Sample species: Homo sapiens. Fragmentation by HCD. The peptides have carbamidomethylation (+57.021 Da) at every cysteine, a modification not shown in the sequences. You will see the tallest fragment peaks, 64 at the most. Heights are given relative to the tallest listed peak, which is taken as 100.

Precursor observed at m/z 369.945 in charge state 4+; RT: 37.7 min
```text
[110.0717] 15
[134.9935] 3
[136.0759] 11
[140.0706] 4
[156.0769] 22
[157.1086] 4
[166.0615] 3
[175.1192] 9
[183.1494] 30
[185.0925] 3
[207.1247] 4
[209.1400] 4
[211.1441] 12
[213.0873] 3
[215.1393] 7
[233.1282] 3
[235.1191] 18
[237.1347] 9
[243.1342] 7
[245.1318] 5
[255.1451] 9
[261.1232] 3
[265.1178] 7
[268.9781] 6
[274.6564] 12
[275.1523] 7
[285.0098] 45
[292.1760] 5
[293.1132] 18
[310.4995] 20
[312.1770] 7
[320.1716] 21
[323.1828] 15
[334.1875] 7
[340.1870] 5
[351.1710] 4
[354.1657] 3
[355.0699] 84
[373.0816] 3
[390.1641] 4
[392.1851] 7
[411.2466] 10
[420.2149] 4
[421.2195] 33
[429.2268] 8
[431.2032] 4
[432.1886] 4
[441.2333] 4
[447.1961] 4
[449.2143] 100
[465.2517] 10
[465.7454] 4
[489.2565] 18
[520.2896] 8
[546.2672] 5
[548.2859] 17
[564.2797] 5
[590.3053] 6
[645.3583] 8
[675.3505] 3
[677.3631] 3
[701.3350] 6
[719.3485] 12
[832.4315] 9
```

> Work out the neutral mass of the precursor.
Mass (neutral) 1475.751 Da, computed as (m/z − 1.00728) × 4.

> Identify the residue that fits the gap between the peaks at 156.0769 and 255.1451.
The gap comes to 99.0682. The residue that fits is valine (V), residue mass 99.0684.

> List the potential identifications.
RYEVPLETPHVH
Confidence in the match: very strong

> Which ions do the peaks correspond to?
110.0717 imm. H, 136.0759 imm. Y, 156.0769 y1, 183.1494 internal PL-CO, 207.1247 internal PH-CO, 211.1441 internal PL, 215.1393 internal LE-CO, 235.1191 internal PH, 237.1347 y2-H2O, 243.1342 internal LE, 245.1318 y4(2+), 255.1451 y2, 265.1178 internal YE-CO, 292.1760 a2, 293.1132 internal YE, 310.4995 y8(3+), 320.1716 b2, 334.1875 internal PHV, 340.1870 internal PLE, 351.1710 y6-H2O(2+), 421.2195 a3, 431.2032 b3-H2O, 432.1886 b3-NH3, 441.2333 b11(3+), 449.2143 b3, 489.2565 y4, 520.2896 a4, 548.2859 b4, 590.3053 y5, 675.3505 internal PLETPH, 701.3350 y6-H2O, 719.3485 y6, 832.4315 y7